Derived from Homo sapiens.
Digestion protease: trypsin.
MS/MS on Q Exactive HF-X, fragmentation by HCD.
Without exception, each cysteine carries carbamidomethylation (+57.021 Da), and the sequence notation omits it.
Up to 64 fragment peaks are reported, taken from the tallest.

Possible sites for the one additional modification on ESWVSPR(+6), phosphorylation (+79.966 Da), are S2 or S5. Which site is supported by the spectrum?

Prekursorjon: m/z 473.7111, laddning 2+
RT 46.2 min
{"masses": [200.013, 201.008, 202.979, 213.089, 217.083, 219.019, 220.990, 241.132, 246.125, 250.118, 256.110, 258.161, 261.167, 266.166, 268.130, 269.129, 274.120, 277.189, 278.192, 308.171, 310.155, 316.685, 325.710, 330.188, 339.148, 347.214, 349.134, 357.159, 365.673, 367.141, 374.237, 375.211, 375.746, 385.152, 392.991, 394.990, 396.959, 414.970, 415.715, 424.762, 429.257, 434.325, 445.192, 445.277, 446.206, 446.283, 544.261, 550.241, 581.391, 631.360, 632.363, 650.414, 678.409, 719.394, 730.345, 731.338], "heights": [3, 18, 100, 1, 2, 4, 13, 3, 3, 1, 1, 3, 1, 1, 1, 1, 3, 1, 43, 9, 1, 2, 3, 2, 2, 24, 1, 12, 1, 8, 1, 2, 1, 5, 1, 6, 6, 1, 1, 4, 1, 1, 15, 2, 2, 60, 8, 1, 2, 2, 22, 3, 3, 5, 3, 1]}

The signal assigned to y3 at 445.192, y4 at 544.261 and y5 at 730.345 is compatible with S5 and not with S2. The modified site is S5, giving ESWVS(ph)PR(+6).

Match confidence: 99%
Assigned peaks:
b2 217.083
internal SW-CO 246.125
internal SW-H2O 256.110
y2-NH3 261.167
internal SW 274.120
y2 278.192
y5-H3PO4²⁺ 316.685
y3-H3PO4 347.214
y5-NH3²⁺ 357.159
y5²⁺ 365.673
b3-H2O 385.152
y3 445.192
y4-H3PO4 446.283
y4 544.261
y5-H3PO4 632.363
y6-H3PO4 719.394
y5 730.345